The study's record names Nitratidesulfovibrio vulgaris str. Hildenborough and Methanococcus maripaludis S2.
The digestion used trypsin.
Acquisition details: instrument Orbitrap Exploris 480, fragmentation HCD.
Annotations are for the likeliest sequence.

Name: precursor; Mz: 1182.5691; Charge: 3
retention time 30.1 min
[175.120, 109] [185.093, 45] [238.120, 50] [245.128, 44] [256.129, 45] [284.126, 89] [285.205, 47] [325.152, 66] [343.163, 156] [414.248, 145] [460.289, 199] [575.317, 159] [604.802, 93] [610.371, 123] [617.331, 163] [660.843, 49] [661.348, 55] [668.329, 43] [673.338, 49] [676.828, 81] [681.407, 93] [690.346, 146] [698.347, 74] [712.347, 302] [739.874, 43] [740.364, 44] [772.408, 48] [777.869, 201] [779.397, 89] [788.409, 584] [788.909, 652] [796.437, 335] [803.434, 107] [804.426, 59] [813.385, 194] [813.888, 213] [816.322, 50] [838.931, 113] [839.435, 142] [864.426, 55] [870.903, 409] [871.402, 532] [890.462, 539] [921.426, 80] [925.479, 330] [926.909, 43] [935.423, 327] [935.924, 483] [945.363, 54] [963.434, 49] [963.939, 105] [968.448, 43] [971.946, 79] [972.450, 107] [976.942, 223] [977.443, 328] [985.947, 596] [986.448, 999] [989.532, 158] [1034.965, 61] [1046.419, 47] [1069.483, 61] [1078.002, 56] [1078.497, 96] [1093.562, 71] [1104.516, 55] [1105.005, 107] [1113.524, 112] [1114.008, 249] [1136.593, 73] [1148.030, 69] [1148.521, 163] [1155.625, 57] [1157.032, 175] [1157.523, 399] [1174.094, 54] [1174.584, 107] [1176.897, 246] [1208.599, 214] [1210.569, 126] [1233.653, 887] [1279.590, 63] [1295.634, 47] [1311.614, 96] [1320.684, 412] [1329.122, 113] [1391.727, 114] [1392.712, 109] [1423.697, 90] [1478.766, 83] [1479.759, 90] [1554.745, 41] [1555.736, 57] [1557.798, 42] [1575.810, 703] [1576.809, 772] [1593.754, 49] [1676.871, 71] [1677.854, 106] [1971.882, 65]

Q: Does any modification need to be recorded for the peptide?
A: No, none to report.

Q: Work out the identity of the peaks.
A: {"y1": 175.12, "y4": 460.29, "y5": 575.32, "y6": 690.35, "y7": 803.43, "y8": 890.46, "y9": 989.53, "y10": 1136.59, "y11": 1233.65, "y11 2+": 617.33, "y12": 1320.68, "y12 2+": 660.84, "y13": 1391.73, "y14": 1478.77, "y15": 1575.81, "y15 2+": 788.41, "y16": 1676.87, "y16 2+": 838.93, "b2": 285.21, "b3": 414.25, "b5": 610.37, "b6": 681.41, "b7": 796.44, "b8": 925.48, "b10": 1093.56, "b11": 1208.60, "b11 2+": 604.80, "b12": 1295.63, "b13 2+": 676.83, "b14": 1423.70, "b14 2+": 712.35, "b15": 1554.75, "b15 2+": 777.87, "b16 2+": 813.39, "b17 2+": 870.90, "b18 2+": 935.42, "b19 2+": 985.95, "b23 2+": 1157.03, "y15-H2O": 1557.80, "b18-NH3 2+": 926.91, "b19-H2O 2+": 976.94, "b19-NH3 2+": 977.44, "b21-NH3 2+": 1069.48, "b22-NH3 2+": 1105.01, "b23-H2O 2+": 1148.03, "b23-NH3 2+": 1148.52, "precursor-NH3 3+": 1176.90, "internal PS": 185.09, "internal PSA-H2O": 238.12, "internal PF": 245.13, "internal PSA": 256.13, "internal PAD": 284.13, "internal PSAS": 343.16, "y12 2+ isotope": 661.35, "y15 2+ isotope": 788.91, "b16 2+ isotope": 813.89, "y16 2+ isotope": 839.44, "b17 2+ isotope": 871.40, "b18 2+ isotope": 935.92, "b19 2+ isotope": 986.45, "b23 2+ isotope": 1157.52, "y14 isotope": 1479.76, "b15 isotope": 1555.74, "y15 isotope": 1576.81}

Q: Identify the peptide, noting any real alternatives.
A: RKEPVADEPADSGAMADETPSASPFVSLDDTALR
Estimated confidence: very strong, 99%

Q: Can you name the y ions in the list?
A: y1, y4, y5, y6, y7, y8, y9, y10, y11, y12, y13, y14, y15 and y16.

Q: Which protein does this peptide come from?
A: Tetratricopeptide repeat protein (DVU_1843, Q72AZ7, Nitratidesulfovibrio vulgaris), residues 153 to 186.